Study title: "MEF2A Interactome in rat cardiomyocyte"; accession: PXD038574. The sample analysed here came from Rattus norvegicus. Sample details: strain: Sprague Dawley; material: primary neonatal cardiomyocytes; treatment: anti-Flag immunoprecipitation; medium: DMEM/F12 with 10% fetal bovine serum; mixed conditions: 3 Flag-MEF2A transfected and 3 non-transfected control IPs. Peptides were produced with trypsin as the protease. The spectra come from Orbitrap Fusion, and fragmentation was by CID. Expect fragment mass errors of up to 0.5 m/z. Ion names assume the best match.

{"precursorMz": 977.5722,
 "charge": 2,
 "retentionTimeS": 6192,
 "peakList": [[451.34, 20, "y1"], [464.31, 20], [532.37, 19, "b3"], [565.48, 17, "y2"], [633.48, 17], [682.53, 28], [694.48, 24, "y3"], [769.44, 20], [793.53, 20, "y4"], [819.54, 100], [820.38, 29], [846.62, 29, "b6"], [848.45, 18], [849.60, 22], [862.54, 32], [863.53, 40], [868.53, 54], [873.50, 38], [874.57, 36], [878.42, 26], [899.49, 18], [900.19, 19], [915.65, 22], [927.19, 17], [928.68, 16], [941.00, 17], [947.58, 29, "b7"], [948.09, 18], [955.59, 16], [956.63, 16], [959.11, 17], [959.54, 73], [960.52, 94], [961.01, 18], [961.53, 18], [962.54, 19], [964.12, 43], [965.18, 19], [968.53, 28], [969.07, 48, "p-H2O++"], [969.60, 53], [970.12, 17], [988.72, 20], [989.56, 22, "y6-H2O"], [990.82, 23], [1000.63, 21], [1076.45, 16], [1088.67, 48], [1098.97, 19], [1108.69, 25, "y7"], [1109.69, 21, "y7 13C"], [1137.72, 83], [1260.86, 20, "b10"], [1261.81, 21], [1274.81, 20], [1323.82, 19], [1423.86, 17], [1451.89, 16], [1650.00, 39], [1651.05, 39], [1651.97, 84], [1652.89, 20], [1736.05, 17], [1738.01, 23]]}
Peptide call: (itraq8)-AGVNTVTTLVENK(itraq8)
Probability correct: 90%
Formula: C71[13C]14H148N22[15N]2O27; Precursor mass error: -2.9 ppm; Cleavages seen: 7 of 12; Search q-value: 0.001